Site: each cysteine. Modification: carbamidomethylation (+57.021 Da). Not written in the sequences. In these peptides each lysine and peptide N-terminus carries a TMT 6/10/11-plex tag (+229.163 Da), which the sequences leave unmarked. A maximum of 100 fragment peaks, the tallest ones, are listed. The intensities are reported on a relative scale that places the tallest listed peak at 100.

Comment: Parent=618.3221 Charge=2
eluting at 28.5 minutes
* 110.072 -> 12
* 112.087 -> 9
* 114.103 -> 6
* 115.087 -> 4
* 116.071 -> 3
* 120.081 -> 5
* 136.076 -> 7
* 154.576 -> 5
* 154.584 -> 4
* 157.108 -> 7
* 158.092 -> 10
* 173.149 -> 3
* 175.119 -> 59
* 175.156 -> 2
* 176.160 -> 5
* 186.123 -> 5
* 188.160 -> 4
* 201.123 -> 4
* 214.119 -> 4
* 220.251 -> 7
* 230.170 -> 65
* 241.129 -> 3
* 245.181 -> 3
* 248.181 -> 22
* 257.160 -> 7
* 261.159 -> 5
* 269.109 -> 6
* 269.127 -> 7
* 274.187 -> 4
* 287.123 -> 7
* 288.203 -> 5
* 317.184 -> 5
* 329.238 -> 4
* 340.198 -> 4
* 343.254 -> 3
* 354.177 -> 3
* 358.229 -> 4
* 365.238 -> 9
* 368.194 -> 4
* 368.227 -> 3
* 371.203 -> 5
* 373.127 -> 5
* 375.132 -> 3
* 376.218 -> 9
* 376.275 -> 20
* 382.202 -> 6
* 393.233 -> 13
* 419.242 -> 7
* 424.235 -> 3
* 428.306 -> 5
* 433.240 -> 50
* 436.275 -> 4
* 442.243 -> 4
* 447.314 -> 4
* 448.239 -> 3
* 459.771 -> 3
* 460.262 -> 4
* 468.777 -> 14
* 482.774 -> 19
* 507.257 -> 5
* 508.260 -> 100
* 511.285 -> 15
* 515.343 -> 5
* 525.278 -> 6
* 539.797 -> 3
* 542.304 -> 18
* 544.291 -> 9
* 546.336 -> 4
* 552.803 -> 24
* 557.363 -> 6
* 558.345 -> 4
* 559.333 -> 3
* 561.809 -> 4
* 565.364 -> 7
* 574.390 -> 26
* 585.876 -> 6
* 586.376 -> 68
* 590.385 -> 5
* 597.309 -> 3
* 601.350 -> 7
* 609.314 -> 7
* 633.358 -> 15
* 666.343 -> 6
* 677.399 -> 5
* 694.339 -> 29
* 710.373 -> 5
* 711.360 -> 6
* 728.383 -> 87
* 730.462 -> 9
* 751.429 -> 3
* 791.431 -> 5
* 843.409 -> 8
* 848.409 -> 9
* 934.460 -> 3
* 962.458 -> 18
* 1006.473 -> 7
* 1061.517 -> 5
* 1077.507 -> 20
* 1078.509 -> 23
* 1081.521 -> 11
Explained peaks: 508.260 b(2), 728.383 y(6), 230.170 tag ion, 175.119 y(1), 694.339 b(3), 962.458 b(6), 542.304 y(5), 393.233 b(1), 158.092 y(1)-NH3, 112.087 imm(R-NH3), 365.238 a(1), 848.409 b(5), 843.409 y(7), 136.076 imm(Y), 157.108 y(1)-H2O, 257.160 y(2)-NH3, 609.314 precursor-H2O^2+, 525.278 y(5)-NH3, 666.343 a(3), 711.360 y(6)-NH3, 1061.517 b(7), 371.203 y(3)-NH3, 274.187 y(2), 368.194 internal-PGNV, 934.460 a(6)
First choice: YDWPGNVR (near certain, 99%)
Modifications: only the fixed ones
Elemental formula: C54[13C]4H83N14[15N]O15
Calculated mass: 1234.6298 Da
Share of listed intensity explained: 45%

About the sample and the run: Source organism: Oceanidesulfovibrio marinus. Experimental condition: run type: fraction series; strain: CS1; material: cells. Enzyme used for proteolysis: trypsin. Fragmentation was carried out by HCD, with Q Exactive Plus as the instrument.